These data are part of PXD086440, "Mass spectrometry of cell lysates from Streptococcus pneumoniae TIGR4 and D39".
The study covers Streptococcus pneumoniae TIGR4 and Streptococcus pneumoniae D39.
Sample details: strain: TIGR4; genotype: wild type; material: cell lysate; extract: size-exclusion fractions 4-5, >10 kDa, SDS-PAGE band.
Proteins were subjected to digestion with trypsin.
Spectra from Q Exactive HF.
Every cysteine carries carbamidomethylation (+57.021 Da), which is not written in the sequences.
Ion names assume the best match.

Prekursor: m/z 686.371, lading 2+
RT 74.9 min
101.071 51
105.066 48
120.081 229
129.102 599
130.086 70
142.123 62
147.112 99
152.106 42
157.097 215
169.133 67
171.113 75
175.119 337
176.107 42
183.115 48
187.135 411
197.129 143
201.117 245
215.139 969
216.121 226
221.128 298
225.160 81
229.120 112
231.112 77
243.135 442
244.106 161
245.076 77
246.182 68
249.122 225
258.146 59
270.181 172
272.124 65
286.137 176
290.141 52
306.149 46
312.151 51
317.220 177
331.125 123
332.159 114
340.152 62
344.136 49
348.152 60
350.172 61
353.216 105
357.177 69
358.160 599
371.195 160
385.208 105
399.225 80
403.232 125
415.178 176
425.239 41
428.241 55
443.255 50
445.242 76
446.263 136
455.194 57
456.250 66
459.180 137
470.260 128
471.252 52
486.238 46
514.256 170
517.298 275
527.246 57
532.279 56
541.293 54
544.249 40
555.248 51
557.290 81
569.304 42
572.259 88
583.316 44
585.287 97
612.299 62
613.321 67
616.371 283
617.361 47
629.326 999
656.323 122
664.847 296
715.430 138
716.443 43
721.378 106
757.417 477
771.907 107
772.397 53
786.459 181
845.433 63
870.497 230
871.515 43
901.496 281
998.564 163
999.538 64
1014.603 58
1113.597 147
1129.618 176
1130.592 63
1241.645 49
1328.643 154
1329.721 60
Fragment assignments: {"147.112": "y1", "246.182": "y2", "317.220": "y3", "446.263": "y4", "517.298": "y5", "616.371": "y6", "715.430": "y7", "786.459": "y8", "901.496": "y9", "1014.603": "y10", "1129.618": "y11", "243.135": "b2", "358.160": "b3", "471.252": "b4", "129.102": "y1-18", "130.086": "y1-17", "1241.645": "y12-17", "340.152": "b3-18", "215.139": "a2", "443.255": "a4", "270.181": "AVV internal", "272.124": "AEA internal", "371.195": "VAEA internal", "385.208": "DAVV internal", "399.225": "IDAV internal"}
Candidates:
* IEDIDAVVAEAVK [0.99]
Chemical formula: C60H102N14O22
Calculated mass: 1370.7293 Da
Matched intensity: 37%
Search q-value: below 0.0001
Protein's organism: Streptococcus pneumoniae